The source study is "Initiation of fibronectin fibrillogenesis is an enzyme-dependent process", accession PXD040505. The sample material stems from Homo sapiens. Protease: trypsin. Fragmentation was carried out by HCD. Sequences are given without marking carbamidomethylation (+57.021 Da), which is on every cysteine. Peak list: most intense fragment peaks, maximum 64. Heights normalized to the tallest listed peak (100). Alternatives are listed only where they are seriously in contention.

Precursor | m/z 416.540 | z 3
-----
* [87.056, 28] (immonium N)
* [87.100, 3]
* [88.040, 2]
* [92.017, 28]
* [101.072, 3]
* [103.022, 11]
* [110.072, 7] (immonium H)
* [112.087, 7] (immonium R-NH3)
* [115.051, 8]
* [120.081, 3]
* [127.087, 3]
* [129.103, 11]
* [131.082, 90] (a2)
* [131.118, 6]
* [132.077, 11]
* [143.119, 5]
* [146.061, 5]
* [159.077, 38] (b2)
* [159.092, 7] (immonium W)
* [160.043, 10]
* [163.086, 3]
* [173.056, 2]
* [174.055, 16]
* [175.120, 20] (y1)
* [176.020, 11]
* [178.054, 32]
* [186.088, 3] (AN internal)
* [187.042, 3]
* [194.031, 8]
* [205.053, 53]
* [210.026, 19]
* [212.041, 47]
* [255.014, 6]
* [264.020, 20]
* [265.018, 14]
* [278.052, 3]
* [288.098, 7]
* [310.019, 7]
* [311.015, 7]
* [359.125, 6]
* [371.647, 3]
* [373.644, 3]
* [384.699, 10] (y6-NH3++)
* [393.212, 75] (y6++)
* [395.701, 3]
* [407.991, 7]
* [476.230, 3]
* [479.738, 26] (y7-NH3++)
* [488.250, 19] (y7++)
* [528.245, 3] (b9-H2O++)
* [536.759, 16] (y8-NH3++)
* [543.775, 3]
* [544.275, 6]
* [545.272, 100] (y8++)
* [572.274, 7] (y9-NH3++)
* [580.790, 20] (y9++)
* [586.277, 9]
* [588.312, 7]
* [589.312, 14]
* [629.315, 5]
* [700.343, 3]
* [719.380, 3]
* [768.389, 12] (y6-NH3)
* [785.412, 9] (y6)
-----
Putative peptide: SANW(+3.99)PYGHRR
Reliability: good, 90%
Close rivals: -
Modified residues: oxidation to kynurenine on W4; Molecular formula: C54H78N20O15; Theoretical neutral mass: 1246.5956 Da; Matched intensity: 53%; Backbone bonds with an ion: 5 of 9; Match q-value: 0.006; Source protein: Lysyl oxidase homolog 3 (LOXL3, P58215); Location: 567-576; Stretches of unproven order: P5-R9